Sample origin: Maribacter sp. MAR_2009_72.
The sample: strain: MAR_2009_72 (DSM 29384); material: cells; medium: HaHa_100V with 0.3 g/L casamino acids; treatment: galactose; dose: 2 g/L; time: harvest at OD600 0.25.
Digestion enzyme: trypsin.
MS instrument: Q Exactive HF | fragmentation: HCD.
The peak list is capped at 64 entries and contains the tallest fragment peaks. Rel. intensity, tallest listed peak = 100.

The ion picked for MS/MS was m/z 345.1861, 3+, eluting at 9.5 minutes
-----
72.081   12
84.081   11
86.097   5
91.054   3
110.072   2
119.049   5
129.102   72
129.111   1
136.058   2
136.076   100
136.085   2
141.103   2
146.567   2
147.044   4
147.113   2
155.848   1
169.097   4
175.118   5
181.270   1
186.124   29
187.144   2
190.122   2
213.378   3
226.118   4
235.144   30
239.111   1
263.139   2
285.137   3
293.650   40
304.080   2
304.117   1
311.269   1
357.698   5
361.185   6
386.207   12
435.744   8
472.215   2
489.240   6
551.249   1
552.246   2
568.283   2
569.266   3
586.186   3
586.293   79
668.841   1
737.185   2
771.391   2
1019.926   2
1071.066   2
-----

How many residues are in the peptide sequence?
Peptide length = 9 residues.

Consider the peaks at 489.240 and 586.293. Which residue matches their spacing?
A residue mass of 97.053, that of proline (P), matches the observed gap of 97.053.

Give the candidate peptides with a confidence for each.
YVGKPQGER (prob. 99%)

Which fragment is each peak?
175.118	y1+
361.185	y3+
489.240	y4+
586.293	y5+
293.650	y5++
357.698	y6++
386.207	y7++
435.744	y8++
263.139	b2+
472.215	y4-NH3+
568.283	y5-H2O+
569.266	y5-NH3+
285.137	y5-NH3++
235.144	a2+
186.124	internal GK
226.118	internal PQ
72.081	immonium V
84.081	immonium K-NH3
136.076	immonium Y